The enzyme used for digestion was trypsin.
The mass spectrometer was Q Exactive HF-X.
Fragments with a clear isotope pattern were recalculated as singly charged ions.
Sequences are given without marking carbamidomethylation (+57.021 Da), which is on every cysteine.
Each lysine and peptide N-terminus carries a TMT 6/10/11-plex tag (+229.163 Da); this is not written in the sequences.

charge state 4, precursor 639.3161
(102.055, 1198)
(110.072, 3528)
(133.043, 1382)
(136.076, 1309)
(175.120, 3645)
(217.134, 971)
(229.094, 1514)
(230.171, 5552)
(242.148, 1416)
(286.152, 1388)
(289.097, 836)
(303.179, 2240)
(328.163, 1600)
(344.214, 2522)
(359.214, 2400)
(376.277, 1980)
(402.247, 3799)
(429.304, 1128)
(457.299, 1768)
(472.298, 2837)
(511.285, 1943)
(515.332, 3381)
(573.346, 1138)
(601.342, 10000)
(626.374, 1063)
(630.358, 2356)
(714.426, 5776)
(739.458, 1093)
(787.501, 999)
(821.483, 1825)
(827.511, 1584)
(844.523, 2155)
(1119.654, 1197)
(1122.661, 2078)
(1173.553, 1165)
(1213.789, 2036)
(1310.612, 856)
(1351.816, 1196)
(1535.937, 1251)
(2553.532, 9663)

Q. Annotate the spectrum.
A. 102.055 (imm(E)), 110.072 (imm(H)), 133.043 (imm(C(cam))), 175.120 (y1), 230.171 (intact tag), 286.152 (y2-NH3), 289.097 (int CQ), 303.179 (y2), 359.214 (b1), 402.247 (y3), 472.298 (b2), 515.332 (y4), 573.346 (a3), 601.342 (b3), 630.358 (y5), 714.426 (b4), 827.511 (b5), 1173.553 (y10), 1310.612 (y11)

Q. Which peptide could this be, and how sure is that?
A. EIELLCQEHGQENDDLVQR (very strong, 99%)

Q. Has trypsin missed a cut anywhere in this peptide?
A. No missed cleavages.

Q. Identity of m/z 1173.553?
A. m/z 1173.553 = y10; the last 10 residues (GQENDDLVQR), charge 1+.

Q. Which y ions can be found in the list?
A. y1, y2, y3, y4, y5, y10 and y11.

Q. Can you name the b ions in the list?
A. b1, b2, b3, b4 and b5.